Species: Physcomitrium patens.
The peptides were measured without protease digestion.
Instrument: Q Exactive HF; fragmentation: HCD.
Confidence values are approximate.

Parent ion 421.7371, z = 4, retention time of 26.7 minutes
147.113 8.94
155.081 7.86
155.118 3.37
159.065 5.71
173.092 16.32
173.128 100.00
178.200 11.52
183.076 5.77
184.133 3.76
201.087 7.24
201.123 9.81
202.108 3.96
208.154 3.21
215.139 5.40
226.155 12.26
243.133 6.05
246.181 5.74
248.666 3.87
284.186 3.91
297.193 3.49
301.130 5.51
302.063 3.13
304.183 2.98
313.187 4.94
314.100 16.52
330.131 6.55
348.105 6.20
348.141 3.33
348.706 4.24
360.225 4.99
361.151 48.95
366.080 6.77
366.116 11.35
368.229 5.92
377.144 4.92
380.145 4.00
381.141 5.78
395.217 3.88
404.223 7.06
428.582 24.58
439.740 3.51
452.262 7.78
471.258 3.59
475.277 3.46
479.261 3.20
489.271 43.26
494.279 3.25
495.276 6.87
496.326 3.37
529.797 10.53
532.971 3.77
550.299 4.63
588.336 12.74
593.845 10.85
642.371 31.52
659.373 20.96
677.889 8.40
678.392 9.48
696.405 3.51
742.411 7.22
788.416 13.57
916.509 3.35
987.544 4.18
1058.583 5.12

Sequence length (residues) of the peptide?
Residue count: 16.

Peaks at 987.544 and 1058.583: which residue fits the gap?
A gap of 71.039 fits alanine (A), residue mass 71.037.

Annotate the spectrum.
147.113  y1 +K
246.181  y2 +V
360.225  y3 +N
489.271  y4 +E
588.336  y5 +V
659.373  y6 +A
788.416  y7 +E
916.509  y8 +K
987.544  y9 +A
494.279  y9++
1058.583  y10 +A
529.797  y10++
593.845  y11++ +K
642.371  y12++ +P
428.582  y12+++
677.889  y13++ +A
452.262  y13+++
742.411  y14++ +E
495.276  y14+++
532.971  y15+++ +I
201.123  b2 +SI
471.258  y4-H2O
173.128  a2
173.092  internal EA-CO
183.076  internal EA-H2O
201.087  internal EA
215.139  internal IE-CO
226.155  internal PK
243.133  internal IE
297.193  internal APK
368.229  internal APKA
496.326  internal PKAAK
678.392  y13++ iso1

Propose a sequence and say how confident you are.
1. SIEAPKAAKEAVENVK	secure

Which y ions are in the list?
y1, y2, y3, y4, y5, y6, y7, y8, y9, y10, y11, y12, y13, y14 and y15.

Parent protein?
Alpha-amylase (LOC112290588, A0A2K1JML3), residues 75 to 90.

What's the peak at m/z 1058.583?
m/z 1058.583 is identified as y10, representing the last 10 residues (AAKEAVENVK), charge 1+.